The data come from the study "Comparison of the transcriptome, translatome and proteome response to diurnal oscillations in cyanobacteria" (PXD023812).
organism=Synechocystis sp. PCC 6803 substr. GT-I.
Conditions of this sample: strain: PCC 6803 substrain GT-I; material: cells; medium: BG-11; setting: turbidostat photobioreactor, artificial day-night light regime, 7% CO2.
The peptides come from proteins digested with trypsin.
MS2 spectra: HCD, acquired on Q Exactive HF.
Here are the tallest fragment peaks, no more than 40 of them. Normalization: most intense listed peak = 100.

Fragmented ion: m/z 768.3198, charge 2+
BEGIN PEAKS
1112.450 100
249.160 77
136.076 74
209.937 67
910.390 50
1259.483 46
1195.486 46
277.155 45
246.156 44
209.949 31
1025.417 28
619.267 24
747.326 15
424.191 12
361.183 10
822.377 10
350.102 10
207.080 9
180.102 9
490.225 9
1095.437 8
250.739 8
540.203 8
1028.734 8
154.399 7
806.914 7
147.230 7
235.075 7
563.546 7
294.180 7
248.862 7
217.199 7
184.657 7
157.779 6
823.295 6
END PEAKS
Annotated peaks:
| m/z | ion |
|---|---|
| 246.156 | y2 +AR |
| 361.183 | y3 +D |
| 490.225 | y4 +E |
| 619.267 | y5 +E |
| 747.326 | y6 +Q |
| 910.390 | y7 +Y |
| 1025.417 | y8 +D |
| 1112.450 | y9 +S |
| 1259.483 | y10 +M(ox) |
| 277.155 | b2 +YL |
| 424.191 | b3 +M(ox) |
| 1195.486 | y10-CH4SO |
| 249.160 | a2 |
| 207.080 | int. M(ox)S-CO |
| 235.075 | int. M(ox)S |
| 350.102 | int. M(ox)SD |
| 136.076 | imm. Y |
Candidates, best first:
1) YLM(ox)SDYQEEDAR, 99%
PTMs: oxidation on M3 | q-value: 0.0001 | Protein's organism: Synechocystis sp.